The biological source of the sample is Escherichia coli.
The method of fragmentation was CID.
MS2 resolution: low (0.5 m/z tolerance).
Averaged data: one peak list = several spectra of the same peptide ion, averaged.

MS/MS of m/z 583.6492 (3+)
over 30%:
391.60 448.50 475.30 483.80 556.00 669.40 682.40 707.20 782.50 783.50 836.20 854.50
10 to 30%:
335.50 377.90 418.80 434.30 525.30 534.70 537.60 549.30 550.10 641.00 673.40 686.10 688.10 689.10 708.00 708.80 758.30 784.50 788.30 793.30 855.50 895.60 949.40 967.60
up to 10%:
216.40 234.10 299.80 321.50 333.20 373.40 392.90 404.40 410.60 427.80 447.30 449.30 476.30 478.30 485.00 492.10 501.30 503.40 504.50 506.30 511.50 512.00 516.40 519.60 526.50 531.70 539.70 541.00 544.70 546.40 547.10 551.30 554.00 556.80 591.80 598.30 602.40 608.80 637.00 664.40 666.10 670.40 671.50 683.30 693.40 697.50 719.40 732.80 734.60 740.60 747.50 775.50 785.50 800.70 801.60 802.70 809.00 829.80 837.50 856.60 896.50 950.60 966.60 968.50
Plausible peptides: {"Q(-17.03)VHHIAIIATDYAVSK": "99%"}
Mods: cyclisation to pyroglutamate on Q1
Formula: C80H125N21O23
Intensity explained: 50%
Protein match: Uncharacterized protein YaeR (yaeR, P52096)
Protein positions: 6-21
Labelled peaks: 333.20 y(3), 335.50 b(6)++, 404.40 y(4), 418.80 y(8)-H2O++, 427.80 y(8)++, 448.50 b(8)++, 483.80 b(9)++, 534.70 b(10)++, 598.30 b(5), 664.40 y(6)-H2O or b(12)-H2O++, 669.40 b(6), 670.40 b(6) iso1, 673.40 b(12)++, 682.40 y(6), 683.30 y(6) iso1, 708.80 b(13)++, 782.50 b(7), 783.50 y(7), 784.50 y(7) iso1, 837.50 y(8)-NH3, 854.50 y(8), 855.50 y(8) iso1, 895.60 b(8), 896.50 b(8) iso1, 966.60 b(9), 967.60 y(9), 968.50 y(9) iso1